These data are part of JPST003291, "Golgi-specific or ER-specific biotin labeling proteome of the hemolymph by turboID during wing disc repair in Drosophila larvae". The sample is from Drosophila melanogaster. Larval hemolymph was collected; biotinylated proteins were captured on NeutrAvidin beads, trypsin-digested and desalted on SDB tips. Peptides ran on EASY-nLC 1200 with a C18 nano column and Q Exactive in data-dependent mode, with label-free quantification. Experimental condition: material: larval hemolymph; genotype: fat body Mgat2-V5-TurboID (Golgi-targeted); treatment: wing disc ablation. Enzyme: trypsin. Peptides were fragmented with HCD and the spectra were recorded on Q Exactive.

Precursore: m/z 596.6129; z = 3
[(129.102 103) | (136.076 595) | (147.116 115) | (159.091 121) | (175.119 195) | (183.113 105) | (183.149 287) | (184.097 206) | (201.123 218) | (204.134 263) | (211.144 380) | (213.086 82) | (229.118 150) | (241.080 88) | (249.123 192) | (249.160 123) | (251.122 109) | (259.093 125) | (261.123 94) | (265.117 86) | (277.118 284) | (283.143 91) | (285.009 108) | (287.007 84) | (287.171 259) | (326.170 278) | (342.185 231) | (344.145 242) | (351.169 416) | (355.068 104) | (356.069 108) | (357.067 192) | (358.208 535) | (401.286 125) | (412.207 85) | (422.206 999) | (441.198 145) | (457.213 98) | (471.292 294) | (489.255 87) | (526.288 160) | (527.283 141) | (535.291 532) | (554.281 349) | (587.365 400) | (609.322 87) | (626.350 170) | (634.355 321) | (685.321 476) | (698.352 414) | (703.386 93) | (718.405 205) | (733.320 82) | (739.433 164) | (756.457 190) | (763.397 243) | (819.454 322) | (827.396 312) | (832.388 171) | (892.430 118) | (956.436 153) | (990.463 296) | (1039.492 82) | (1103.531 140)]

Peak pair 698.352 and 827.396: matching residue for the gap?
It works out to 129.044, which fits glutamate (E) (residue mass 129.043).

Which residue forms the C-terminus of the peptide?
Lysine (K)

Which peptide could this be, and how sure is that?
#1 VEDPLMFEEYIAM(ox)GK [0.99]

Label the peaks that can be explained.
ion	m/z
y1-H2O	129.102
imm. Y	136.076
a2	201.123
y2	204.134
b2	229.118
y3-CH4SO	287.171
int. DPL	326.170
int. PLM	342.185
b3	344.145
y3	351.169
y4-CH4SO	358.208
y4	422.206
b4	441.198
int. DPLM	457.213
y5-CH4SO	471.292
int. PLMF	489.255
a5	526.288
y5	535.291
b5	554.281
y6-CH4SO	634.355
b6	685.321
y6	698.352
y7-CH4SO	763.397
y7	827.396
b7	832.388
y8	956.436

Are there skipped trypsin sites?
Zero.